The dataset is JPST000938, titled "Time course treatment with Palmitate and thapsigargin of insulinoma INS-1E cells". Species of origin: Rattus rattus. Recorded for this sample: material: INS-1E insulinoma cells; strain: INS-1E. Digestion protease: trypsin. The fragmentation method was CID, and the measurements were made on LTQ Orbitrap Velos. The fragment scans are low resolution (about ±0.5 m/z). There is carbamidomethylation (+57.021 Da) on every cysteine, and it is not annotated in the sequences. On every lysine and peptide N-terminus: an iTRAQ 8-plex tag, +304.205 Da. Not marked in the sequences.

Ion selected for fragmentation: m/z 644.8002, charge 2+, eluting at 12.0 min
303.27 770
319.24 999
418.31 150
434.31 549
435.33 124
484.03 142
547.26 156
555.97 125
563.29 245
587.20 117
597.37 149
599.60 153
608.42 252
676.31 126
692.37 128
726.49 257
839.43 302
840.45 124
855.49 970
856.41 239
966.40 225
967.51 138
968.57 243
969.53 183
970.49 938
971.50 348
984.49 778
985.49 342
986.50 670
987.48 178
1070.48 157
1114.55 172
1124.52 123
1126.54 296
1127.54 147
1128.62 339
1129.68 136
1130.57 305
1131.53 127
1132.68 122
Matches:
* EYEEDGSR | 99%
PTMs: only the fixed ones
Chemical formula: C46[13C]7H81N14[15N]O22
Calculated mass: 1287.5886 Da
Error: -2.1 ppm
Intensity explained: 39%
Bond coverage: 4 of 7
Source protein: Beta-centractin (Actr1b, B2RYJ7)
Position in protein: 362-369
Neutral mass: 1287.586 Da
What each peak is: 319.24 -> y3; 563.29 -> y5; 692.37 -> y6; 597.37 -> b2; 726.49 -> b3; 970.49 -> b5; 1114.55 -> b7; 434.31 -> b1 or y4; 855.49 -> y7 or b4; 971.50 -> b5 isotope